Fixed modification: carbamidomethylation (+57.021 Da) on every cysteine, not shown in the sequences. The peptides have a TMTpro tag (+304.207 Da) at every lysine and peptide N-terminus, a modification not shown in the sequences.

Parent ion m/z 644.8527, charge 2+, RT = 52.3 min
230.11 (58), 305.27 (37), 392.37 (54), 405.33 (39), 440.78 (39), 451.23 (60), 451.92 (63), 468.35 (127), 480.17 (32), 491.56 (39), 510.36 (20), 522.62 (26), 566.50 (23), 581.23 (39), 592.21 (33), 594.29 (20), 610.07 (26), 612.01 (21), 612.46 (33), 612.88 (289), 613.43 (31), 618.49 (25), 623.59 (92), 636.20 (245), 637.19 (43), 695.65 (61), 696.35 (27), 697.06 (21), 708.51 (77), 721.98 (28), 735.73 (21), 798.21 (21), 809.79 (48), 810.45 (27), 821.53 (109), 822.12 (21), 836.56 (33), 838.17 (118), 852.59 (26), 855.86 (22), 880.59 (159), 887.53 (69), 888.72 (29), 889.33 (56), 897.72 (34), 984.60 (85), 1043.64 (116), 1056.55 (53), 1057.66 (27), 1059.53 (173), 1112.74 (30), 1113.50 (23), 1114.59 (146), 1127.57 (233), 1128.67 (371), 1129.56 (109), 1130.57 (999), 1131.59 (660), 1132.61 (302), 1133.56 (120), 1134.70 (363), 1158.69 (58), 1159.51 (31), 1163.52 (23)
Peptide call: YLNNAYAR
Assignment confidence: strong
Could also be: nothing close
Calculated monoisotopic mass: 1287.6896 Da
Error: +0.9 ppm
Matched intensity: 17%
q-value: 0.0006
Protein match: Chloride intracellular channel protein 6 (Clic6, Q8BHB9)
Position in protein: 564-571
Order not fixed by the main ion series: N4-A5
What each peak is: 636.20: precursor-H2O²⁺ | 880.59: b5 | 1114.59: b7 | 468.35: b1 | 1043.64: b6 | 821.53: y7 | 708.51: y6 | 695.65: b3 | 392.37: y3-NH3 | 852.59: a5

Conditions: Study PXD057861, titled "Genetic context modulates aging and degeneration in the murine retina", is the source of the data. In terms of species, the sample is from Mus musculus. Experimental condition: material: retina; mixed conditions: nine mouse strains at 4, 12 and 18 months, both sexes, plus pooled carrier channel. Protease for the digest: trypsin. Instrument: Orbitrap Eclipse (fragmentation by CID). Fragment tolerance: 0.5 m/z.